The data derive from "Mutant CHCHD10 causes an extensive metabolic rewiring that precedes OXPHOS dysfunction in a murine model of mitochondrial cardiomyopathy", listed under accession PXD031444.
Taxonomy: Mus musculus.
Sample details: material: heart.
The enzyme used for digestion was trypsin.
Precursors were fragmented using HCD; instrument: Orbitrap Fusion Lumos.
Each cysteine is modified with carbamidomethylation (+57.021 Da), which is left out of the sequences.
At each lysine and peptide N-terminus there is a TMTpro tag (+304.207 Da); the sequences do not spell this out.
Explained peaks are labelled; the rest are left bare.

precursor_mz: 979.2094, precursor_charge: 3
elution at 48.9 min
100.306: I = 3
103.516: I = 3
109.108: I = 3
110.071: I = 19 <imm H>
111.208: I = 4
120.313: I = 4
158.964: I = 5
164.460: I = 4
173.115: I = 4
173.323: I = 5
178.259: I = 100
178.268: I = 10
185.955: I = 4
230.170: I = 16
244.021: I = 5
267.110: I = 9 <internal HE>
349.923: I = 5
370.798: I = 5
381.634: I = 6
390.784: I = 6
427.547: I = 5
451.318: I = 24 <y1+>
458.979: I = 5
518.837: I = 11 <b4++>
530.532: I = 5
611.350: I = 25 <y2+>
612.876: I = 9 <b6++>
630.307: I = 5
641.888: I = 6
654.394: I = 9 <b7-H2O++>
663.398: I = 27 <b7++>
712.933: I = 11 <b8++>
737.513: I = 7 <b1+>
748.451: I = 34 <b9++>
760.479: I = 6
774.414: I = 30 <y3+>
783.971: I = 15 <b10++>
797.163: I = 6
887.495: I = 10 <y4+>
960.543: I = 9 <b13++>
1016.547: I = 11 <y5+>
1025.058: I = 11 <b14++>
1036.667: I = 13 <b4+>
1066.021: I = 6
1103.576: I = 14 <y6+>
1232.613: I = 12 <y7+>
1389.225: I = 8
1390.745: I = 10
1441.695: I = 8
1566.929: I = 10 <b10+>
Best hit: KALDSTTVAAHESEIYCK, 99%
Theoretical neutral mass: 2934.5942 Da; Precursor mass error: +4.1 ppm; Intensity explained: 55%; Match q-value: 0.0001; Source protein: Cysteine and glycine-rich protein 3 (Csrp3, P50462); Order not shown by the fragments: A2-D4, S5-T6